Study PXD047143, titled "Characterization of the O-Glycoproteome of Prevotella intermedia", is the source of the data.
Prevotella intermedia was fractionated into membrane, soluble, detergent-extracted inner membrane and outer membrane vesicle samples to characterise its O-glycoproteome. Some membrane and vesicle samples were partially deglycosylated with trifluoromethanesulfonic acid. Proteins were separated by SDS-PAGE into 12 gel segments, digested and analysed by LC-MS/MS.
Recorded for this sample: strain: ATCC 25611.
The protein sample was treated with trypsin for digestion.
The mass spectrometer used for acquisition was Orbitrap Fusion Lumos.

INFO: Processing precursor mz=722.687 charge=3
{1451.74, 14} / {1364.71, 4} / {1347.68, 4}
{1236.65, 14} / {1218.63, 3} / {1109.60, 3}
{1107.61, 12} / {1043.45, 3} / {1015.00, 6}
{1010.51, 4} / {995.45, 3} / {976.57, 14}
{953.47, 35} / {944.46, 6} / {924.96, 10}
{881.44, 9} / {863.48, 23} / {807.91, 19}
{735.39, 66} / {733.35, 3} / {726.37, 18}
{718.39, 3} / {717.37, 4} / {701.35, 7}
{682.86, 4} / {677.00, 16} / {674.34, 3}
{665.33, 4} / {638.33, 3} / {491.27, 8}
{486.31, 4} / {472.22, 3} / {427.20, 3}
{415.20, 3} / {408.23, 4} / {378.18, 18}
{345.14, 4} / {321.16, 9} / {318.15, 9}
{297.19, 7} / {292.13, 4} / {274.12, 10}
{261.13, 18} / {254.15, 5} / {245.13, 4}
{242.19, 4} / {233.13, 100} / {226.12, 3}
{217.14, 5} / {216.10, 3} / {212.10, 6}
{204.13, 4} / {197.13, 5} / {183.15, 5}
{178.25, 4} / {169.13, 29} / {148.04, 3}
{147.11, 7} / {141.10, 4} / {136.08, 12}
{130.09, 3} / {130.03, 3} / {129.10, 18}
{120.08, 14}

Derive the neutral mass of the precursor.
Neutral mass = 3 × (m/z − 1.00728) = 2165.039 Da.

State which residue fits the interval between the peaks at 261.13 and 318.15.
The interval measures 57.02 and matches glycine (G), residue mass 57.02.

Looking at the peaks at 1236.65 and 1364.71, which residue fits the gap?
Here the gap is 128.06, a match for glutamine (Q) with its residue mass of 128.06.

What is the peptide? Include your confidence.
M(+15.99)IGSFYSQEMLKPFIGC(+71.04)K
Posterior probability: 90%

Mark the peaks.
120.08: F immonium; 129.10: y1-H2O; 130.09: y1-NH3; 136.08: Y immonium; 147.11: y1; 197.13: b2-CH4SO; 216.10: int(SQ); 217.14: int(PF-CO); 233.13: a2; 242.19: int(LK); 245.13: int(PF); 254.15: b3-CH4SO; 261.13: b2; 274.12: int(GSF-H2O); 292.13: int(GSF); 318.15: b3; 321.16: y2; 345.14: int(SQE); 378.18: y3; 486.31: int(LKPF); 491.27: y4; 638.33: y5; 674.34: y11-NH3^2; 682.86: y11^2; 701.35: p-CH4SO^3; 717.37: y12-H2O^2; 726.37: y12^2; 735.39: y6; 807.91: y13^2; 863.48: y7; 881.44: y14^2; 924.96: y15^2; 944.46: y16-H2O^2; 953.47: y16^2; 976.57: y8; 995.45: b9-CH4SO; 1107.61: y9; 1218.63: y10-H2O; 1236.65: y10; 1347.68: y11-NH3; 1364.71: y11; 1451.74: y12

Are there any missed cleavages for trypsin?
No missed cleavages.